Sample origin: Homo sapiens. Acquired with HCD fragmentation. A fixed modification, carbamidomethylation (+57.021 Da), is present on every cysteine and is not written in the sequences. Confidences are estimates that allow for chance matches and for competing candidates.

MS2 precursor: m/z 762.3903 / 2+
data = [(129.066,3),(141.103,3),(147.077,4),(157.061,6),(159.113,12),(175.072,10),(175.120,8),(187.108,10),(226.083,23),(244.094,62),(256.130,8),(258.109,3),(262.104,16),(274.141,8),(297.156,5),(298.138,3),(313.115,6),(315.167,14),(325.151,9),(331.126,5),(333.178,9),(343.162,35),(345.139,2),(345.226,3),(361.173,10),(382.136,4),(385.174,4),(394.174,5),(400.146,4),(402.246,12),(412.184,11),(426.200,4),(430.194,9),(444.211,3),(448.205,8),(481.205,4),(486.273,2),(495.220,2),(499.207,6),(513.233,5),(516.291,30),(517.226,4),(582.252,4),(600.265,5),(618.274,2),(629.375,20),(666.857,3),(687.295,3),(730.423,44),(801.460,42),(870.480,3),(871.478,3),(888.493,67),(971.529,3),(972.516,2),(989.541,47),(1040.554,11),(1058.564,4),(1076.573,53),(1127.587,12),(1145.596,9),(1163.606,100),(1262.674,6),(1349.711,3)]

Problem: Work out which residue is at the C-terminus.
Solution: Arginine, symbol R.

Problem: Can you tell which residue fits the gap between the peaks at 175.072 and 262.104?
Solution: Subtraction gives 87.032, which matches the residue mass of serine (S) (87.032).

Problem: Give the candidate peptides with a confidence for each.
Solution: SSSVSSTSATINGGLR
Probability: 99%

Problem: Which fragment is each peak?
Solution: 147.08 = a2, 157.06 = b2-18, 159.11 = int. SV-28, 175.07 = b2, 175.12 = y1, 187.11 = int. SV, 244.09 = b3-18, 256.13 = int. SSV-18, 262.10 = b3, 274.14 = int. SSV, 333.18 = a4, 343.16 = b4-18, 345.23 = y3, 361.17 = b4, 402.25 = y4, 430.19 = b5-18, 448.21 = b5, 486.27 = y10-18(2+), 516.29 = y5, 517.23 = b6-18, 618.27 = b7-18, 629.38 = y6, 730.42 = y7, 801.46 = y8, 870.48 = y9-18, 871.48 = y9-18 iso1, 888.49 = y9, 971.53 = y10-18, 972.52 = y10-17, 989.54 = y10, 1058.56 = y11-18, 1076.57 = y11, 1145.60 = y12-18, 1163.61 = y12, 1262.67 = y13, 1349.71 = y14

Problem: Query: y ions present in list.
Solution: y1, y3, y4, y5, y6, y7, y8, y9, y10, y11, y12, y13 and y14.

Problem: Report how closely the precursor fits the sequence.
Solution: Calc. m/z 762.3866, error +4.8 ppm.